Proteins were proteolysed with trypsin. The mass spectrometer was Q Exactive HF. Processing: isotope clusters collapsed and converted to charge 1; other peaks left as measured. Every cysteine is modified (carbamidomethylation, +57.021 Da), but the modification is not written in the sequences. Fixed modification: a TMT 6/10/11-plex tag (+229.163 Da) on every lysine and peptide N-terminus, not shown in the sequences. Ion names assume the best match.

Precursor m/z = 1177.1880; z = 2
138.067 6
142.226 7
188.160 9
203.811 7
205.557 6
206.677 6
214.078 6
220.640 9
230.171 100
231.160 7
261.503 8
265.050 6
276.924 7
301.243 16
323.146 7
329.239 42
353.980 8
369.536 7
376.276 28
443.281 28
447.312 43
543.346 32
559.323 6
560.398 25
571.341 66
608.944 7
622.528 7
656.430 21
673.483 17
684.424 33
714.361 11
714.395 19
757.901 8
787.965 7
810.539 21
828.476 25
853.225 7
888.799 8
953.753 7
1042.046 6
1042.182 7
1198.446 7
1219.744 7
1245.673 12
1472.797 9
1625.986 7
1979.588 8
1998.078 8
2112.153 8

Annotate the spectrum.
376.28 y1; 447.31 y2; 560.40 y3; 673.48 y4; 810.54 y5; 329.24 b1; 443.28 b2; 571.34 b3; 684.42 b4; 828.48 b6; 301.24 a1; 543.35 a3; 656.43 a4; 230.17 tag ion

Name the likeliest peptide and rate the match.
VNQIGSVTESIDAHLLAK
Probability correct: 0.90

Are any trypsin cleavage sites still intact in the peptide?
No site was missed.

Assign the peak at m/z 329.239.
m/z 329.239 is labelled b1, which refers to the first residue (V), charge 1+.

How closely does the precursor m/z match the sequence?
Theoretical m/z 1177.1782; mass error +8.3 ppm.